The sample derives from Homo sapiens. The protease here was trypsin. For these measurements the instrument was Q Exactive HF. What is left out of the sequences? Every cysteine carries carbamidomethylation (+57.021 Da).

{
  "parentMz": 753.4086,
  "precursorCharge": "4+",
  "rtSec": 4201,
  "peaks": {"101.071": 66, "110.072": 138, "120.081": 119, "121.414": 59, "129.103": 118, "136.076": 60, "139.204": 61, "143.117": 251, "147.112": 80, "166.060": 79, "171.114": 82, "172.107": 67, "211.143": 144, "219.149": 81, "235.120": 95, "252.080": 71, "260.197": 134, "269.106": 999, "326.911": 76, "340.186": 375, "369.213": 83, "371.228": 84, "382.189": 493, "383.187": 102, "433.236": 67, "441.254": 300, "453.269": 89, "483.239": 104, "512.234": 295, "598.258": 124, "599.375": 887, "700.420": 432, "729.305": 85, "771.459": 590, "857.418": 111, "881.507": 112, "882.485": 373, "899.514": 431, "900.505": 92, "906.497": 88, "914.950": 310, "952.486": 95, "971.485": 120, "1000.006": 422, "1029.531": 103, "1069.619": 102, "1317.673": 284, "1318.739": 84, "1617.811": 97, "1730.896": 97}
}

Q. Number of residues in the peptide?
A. It contains 27 residues.

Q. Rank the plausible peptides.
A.
* MHITDMKLPHLPGLEDLGIQATPLELK: very strong, 99%

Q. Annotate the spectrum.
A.
101.071 imm Q
110.072 imm H
129.103 y1-H2O
143.117 int(GL-CO)
147.112 y1
171.114 int(GL)
211.143 int(LP)
235.120 int(PH)
260.197 y2
269.106 b2
340.186 int(PLE)
371.228 y3-H2O
382.189 b3
441.254 y8-H2O 2+
453.269 int(PLEL)
483.239 b4
512.234 int(PGLED)
598.258 b5
599.375 y5
700.420 y6
729.305 b6
771.459 y7
881.507 y8-H2O
882.485 y8-NH3
899.514 y8
914.950 b16 2+
971.485 b17 2+
1000.006 b18 2+
1069.619 y10
1317.673 b11

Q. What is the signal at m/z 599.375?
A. The peak at m/z 599.375 is assigned to y5, which represents the last 5 residues (PLELK), charge 1+.

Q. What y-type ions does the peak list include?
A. y1, y2, y5, y6, y7, y8 and y10.